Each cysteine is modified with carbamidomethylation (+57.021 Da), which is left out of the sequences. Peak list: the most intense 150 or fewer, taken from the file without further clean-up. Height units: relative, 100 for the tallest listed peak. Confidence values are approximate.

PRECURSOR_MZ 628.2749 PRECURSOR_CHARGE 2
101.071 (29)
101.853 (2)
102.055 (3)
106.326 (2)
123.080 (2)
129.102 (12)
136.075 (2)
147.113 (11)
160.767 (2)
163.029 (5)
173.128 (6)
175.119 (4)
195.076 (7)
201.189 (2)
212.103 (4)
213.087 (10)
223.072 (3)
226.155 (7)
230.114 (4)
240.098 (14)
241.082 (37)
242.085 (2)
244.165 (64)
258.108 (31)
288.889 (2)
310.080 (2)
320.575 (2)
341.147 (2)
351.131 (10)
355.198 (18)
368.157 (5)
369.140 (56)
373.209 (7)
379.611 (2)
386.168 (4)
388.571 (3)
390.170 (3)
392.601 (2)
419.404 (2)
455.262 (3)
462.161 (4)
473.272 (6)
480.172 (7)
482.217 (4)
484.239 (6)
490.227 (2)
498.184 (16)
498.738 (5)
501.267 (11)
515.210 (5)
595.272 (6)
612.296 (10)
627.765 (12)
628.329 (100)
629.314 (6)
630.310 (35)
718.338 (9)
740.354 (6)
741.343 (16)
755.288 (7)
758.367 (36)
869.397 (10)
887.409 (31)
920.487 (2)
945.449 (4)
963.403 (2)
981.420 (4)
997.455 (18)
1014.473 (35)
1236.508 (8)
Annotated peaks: 147.113 [y1 +K], 244.165 [y2 +P], 373.209 [y3 +E], 501.267 [y4 +Q], 630.310 [y5 +E], 758.367 [y6 +Q], 887.409 [y7 +E], 241.082 [b2 +[-17.0265]-QE], 369.140 [b3 +Q], 498.184 [b4 +E], 755.288 [b6 +QE], 129.102 [y1-H2O], 226.155 [y2-H2O], 355.198 [y3-H2O], 484.239 [y4-NH3], 612.296 [y5-H2O], 740.354 [y6-H2O], 741.343 [y6-NH3], 869.397 [y7-H2O], 997.455 [y8-H2O], 223.072 [b2-H2O], 351.131 [b3-H2O], 480.172 [b4-H2O], 213.087 [a2], 341.147 [a3], 230.114 [internal EQ-CO], 240.098 [internal EQ-H2O], 258.108 [internal EQ], 368.157 [internal QEQ-H2O], 386.168 [internal QEQ], 515.210 [internal EQEQ], 101.071 [immonium Q], 102.055 [immonium E], 242.085 [b2 M+1]
Candidate peptides: {"[-17.0265]-QEQEQEQEPK": "99%"}
Mods: cyclisation to pyroglutamate on the N-terminus | Calculated mass: 1254.5364 Da | Error: -0.9 ppm | Matched intensity: 67% | Source protein: Flowering locus K homology domain isoform X1 (LOC107822433, A0A1S4CTM7) | Position in protein: 46-55 | Residues the ladder does not order: Q1-E2

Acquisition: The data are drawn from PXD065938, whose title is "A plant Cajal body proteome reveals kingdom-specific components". Sample origin: Nicotiana benthamiana. Sample conditions: material: leaf nuclear fractions and isolated Cajal bodies; extract: fluorescence-activated sorted nuclei and particles, crosslink reversed; method: label-free, Orbitrap Exploris 480, top20 HCD; pooled peak list. Protein cleavage by trypsin. Charge deconvolution was applied to those fragments whose charge was readable.